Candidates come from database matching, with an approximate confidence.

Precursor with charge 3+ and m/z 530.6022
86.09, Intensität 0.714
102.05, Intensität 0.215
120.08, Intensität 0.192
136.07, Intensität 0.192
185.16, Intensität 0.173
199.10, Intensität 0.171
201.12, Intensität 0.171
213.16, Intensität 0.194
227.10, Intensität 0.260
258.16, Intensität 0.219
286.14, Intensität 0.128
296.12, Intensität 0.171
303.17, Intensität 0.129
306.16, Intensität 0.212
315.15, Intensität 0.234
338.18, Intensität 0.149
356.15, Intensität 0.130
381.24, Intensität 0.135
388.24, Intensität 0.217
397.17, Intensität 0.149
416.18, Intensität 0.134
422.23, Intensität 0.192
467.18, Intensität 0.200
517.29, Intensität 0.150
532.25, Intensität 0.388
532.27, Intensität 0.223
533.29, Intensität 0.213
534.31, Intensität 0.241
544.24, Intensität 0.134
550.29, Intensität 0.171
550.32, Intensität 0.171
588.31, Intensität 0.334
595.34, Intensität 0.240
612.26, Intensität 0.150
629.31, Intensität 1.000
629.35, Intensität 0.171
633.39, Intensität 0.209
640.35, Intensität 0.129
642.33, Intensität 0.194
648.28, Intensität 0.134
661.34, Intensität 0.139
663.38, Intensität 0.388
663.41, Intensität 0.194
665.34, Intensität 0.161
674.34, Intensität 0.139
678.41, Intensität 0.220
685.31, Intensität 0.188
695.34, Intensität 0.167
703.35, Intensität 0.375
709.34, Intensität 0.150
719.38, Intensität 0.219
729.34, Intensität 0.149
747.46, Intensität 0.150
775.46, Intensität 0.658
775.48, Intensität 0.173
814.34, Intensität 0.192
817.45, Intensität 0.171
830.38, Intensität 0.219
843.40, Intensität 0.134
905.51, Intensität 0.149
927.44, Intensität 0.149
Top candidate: LSEPEEELLQQFK 90%
PTMs: none
Formula: C71H112N16O25
Theoretical neutral mass: 1588.7985 Da
Protein match: Inner nuclear membrane protein Man1 (LEMD3, Q9Y2U8)
Species: Homo sapiens
Residues whose order the peaks leave open: L1-S2, E3-E6, L9-Q10, Q11-K13
Labelled peaks:
663.38	y5
422.23	y3
814.34	b7
685.31	b6
201.12	b2
695.34	y11++
905.51	y7
927.44	b8

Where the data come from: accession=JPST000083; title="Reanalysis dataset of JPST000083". Sampled organism(s): Homo sapiens. The protease here was trypsin. Instrument = TripleTOF 5600.